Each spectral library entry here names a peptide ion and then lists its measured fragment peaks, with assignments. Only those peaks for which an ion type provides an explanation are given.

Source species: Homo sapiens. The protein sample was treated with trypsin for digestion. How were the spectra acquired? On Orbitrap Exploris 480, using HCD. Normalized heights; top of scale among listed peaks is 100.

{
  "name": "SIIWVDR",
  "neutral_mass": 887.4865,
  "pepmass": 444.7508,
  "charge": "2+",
  "peak_list": [[173.128,100,"a2"],[175.118,23,"y1"],[201.123,37,"b2"],[290.146,6,"y2"],[389.215,20,"y3"],[575.294,66,"y4"],[688.378,60,"y5"]]
}
Reliability: 0.99

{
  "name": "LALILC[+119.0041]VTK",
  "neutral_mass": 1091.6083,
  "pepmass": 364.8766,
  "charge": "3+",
  "peak_list": [[129.102,28,"y1-H2O"],[130.086,11,"y1-NH3"],[147.113,27,"y1"],[157.133,100,"a2"],[185.128,89,"b2"],[199.180,38,"internal LI-CO"],[227.177,23,"internal LI"],[230.150,12,"y2-H2O"],[248.160,68,"y2"],[298.212,57,"b3"],[347.228,22,"y3"],[411.300,12,"b4"],[569.240,45,"y4"],[682.321,58,"y5"],[795.408,43,"y6"]]
}
Reliability: 0.90